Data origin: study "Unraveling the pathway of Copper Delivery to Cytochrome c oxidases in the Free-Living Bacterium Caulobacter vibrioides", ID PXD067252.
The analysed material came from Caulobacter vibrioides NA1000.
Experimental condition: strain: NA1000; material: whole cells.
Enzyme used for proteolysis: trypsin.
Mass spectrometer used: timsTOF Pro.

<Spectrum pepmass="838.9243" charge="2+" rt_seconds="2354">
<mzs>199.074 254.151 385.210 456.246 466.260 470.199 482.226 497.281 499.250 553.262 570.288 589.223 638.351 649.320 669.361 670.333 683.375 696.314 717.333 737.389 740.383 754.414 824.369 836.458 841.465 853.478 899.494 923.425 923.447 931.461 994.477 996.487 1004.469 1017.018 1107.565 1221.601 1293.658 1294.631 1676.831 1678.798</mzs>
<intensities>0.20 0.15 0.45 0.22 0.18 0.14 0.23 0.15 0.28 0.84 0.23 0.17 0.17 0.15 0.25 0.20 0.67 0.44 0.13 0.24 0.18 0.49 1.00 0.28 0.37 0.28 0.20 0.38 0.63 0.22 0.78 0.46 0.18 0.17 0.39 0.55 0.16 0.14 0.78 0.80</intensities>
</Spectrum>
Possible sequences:
1) ALEAANIAVGANFMER [highly likely]
Modified residues: none; Precursor mass error: -0.7 ppm; Bond coverage: 7 of 15; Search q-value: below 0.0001; Protein: AcrB-family cation/multidrug efflux pump (CCNA_02809, A0A0H3CBK5); Position in protein: 240-255; Species: Caulobacter vibrioides; Neutral mass: 1675.834 Da
Fragment ions:
696.314: y5
824.369: y7
923.447: y8
994.477: y9
1107.565: y10
1221.601: y11
385.210: b4
456.246: b5
570.288: b6
683.375: b7
754.414: b8
853.478: b9
553.262: b6-NH3
737.389: b8-NH3
836.458: b9-NH3